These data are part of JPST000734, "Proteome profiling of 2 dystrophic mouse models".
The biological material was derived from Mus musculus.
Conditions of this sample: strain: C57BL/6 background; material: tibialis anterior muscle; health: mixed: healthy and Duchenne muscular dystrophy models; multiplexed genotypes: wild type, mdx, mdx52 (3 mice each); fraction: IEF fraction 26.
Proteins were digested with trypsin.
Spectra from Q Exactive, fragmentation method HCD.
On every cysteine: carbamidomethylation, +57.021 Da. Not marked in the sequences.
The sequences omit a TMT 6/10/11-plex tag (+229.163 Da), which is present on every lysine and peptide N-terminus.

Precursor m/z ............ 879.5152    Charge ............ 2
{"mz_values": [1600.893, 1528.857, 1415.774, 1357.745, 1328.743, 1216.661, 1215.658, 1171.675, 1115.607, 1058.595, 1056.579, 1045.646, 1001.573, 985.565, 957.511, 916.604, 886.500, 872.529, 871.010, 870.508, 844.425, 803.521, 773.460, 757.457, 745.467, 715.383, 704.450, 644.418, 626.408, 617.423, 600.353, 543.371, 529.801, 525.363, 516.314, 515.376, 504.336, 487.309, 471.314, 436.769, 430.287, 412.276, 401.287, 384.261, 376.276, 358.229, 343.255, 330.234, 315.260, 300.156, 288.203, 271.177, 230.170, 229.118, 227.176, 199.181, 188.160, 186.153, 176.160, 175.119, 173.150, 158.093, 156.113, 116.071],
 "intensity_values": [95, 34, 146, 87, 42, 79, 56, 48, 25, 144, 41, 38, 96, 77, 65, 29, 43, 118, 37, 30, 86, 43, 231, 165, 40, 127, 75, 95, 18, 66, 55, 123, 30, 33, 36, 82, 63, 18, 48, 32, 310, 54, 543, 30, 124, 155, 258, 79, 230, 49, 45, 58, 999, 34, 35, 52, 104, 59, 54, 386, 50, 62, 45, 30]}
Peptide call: LSLTEVEGLADLIR
Certainty: very high, 99%
Modified residues: only the fixed ones
Chemical formula: C75[13C]4H137N18[15N]O25
Error: +1.2 ppm
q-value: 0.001
Protein's organism: Mus musculus
Measured neutral mass: 1757.016 Da
Order not fixed by the main ion series: none
Fragment matches: {"y1-NH3+": 158.093, "y1+": 175.119, "internal LI-CO": 199.181, "internal LI": 227.176, "internal EV": 229.118, "tag ion": 230.170, "y2-NH3+": 271.177, "y2+": 288.203, "internal EGL": 300.156, "a1+": 315.260, "b1+": 343.255, "y3-NH3+": 384.261, "y3+": 401.287, "b2-H2O+": 412.276, "b2+": 430.287, "a3+": 515.376, "y4+": 516.314, "b3-H2O+": 525.363, "b3+": 543.371, "b4-H2O+": 626.408, "b4+": 644.418, "a5+": 745.467, "y7+": 757.457, "b5+": 773.460, "parent-H2O++": 870.508, "parent-H2O++ 13C": 871.010, "b6+": 872.529, "y8+": 886.500, "y9+": 985.565, "b7+": 1001.573, "b8+": 1058.595, "b9+": 1171.675, "y11+": 1215.658, "y11+ 13C": 1216.661, "y12+": 1328.743, "b11+": 1357.745, "y13+": 1415.774}